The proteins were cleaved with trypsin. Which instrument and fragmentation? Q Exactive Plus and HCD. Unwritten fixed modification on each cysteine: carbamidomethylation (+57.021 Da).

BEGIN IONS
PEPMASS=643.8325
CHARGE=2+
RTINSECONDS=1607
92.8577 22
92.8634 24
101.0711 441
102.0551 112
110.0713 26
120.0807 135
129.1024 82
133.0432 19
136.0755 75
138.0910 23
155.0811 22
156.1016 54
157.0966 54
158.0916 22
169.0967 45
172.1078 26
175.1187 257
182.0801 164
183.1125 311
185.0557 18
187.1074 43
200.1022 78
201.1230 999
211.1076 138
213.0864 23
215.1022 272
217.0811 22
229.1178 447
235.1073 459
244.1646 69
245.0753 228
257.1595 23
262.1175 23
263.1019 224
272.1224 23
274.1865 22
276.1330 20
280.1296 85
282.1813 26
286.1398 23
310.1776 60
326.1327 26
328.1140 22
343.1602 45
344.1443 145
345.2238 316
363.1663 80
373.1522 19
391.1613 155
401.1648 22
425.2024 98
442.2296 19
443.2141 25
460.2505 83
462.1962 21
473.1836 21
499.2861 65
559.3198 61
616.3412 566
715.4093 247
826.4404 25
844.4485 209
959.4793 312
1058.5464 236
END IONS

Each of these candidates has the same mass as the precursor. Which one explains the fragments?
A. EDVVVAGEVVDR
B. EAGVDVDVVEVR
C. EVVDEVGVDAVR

C, which is EVVDEVGVDAVR.

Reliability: high, 99%
Interpreted peaks:
a1: 102.0551
VG-CO internal: 129.1024
VG internal: 157.0966
y1-NH3: 158.0916
y1: 175.1187
VD-CO internal: 187.1074
a2: 201.1230
b2-H2O: 211.1076
VD internal: 215.1022
DE-CO internal: 217.0811
b2: 229.1178
DE internal: 245.0753
y2-NH3: 257.1595
GVD internal: 272.1224
y2: 274.1865
EVG internal: 286.1398
b3-H2O: 310.1776
VDE-H2O internal: 326.1327
GVDA internal: 343.1602
VDE internal: 344.1443
y3: 345.2238
DEVG internal: 401.1648
b4-H2O: 425.2024
b4: 443.2141
y4: 460.2505
y5: 559.3198
y6: 616.3412
y7: 715.4093
y8-H2O: 826.4404
y8: 844.4485
y9: 959.4793
y10: 1058.5464